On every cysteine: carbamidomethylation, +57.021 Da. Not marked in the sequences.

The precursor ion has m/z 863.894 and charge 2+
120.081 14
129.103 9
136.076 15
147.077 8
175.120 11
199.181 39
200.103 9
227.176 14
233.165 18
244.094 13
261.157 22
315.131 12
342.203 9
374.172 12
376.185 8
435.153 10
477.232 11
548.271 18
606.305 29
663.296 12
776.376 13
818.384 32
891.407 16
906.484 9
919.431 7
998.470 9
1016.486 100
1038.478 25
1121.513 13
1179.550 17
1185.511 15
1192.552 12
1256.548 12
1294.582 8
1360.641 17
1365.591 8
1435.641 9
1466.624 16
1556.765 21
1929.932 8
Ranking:
1. IFGDDYPTPDGTCIR: confident, 99%
Modified residues: only the fixed ones
Elemental formula: C75H111N19O26S
Calculated monoisotopic mass: 1725.7668 Da
Intensity explained: 47%
Backbone bonds with an ion: 8 of 14
Species: Streptomyces rimosus
Measured neutral mass: 1725.773 Da
Order taken from the database: I1-F2, G3-D4, P9-D10, G11-I14
Ions assigned: y1+ at 175.12, y5+ at 606.31, y7+ at 818.38, y8+ at 919.43, y9+ at 1016.49, y10+ at 1179.55, y11+ at 1294.58, y13+ at 1466.62, b2+ at 261.16, y9-H2O+ at 998.47, a2+ at 233.17, FGDD internal at 435.15, Imm-F at 120.08, Imm-Y at 136.08

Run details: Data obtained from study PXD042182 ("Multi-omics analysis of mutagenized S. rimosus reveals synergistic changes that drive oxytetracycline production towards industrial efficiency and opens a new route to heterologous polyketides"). The sample was sourced from Streptomyces rimosus subsp. rimosus. Conditions of this sample: material: cells. enzyme=trypsin. Instrument for these spectra: Q Exactive HF. The software merged each recognised isotope cluster into one peak at charge 1.